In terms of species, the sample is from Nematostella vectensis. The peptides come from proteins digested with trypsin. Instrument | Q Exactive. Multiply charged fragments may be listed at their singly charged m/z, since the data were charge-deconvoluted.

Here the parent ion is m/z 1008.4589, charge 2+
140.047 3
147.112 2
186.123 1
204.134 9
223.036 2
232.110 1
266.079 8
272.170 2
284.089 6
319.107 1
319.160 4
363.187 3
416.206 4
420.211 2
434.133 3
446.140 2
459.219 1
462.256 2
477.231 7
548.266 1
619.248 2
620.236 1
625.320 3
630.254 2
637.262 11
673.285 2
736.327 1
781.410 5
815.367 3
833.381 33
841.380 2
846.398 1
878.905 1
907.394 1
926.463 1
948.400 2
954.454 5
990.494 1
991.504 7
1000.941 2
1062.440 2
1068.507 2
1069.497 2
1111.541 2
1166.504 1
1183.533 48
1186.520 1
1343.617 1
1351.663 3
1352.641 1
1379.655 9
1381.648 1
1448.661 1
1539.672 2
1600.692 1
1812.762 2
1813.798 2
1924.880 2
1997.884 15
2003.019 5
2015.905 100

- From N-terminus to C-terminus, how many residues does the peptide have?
  Number of residues: 18.

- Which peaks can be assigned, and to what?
  y1 +K 147.112, y2 +G 204.134, y3 +D 319.160, y4 +T 420.211, y5 +G 477.231, y6 +C[+57.0215] 637.262, y7 +V 736.327, y8 +P 833.381, y9 +D 948.400, y10 +N 1062.440, y13 +PAI 1343.617, y15 +PC[+57.0215] 1600.692, y16²⁺ +R 878.905, b3 +C[+57.0215]VR 416.206, b5 +PC[+57.0215] 673.285, b7 +PA 841.380, b8 +I 954.454, b9 +N 1068.507, b10 +D 1183.533, b12 +PV 1379.655, b13 +C[+57.0215] 1539.672, b16 +GTD 1812.762, y2-H2O 186.123, y5-H2O 459.219, y6-H2O 619.248, y6-NH3 620.236, y8-H2O 815.367, b10-NH3 1166.504, a2 232.110, a8 926.463, a12 1351.663, parent 2015.905, internal C[+57.0215]GT 319.107, internal C[+57.0215]GTD 434.133, internal PVC[+57.0215]GTD 630.254

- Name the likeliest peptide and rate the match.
  C[+57.0215]VRPC[+57.0215]PAINDPVC[+57.0215]GTDGK 99%

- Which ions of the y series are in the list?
  y1, y2, y3, y4, y5, y6, y7, y8, y9, y10, y13, y15 and y16.

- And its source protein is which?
  Kazal-like domain-containing protein (NEMVEDRAFT_v1g2890, A7S1Y7), residues 1 to 18.

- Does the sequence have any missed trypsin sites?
  The peptide contains none.

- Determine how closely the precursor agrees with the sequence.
  The m/z calculates to 1008.4584, so the error is +0.5 ppm.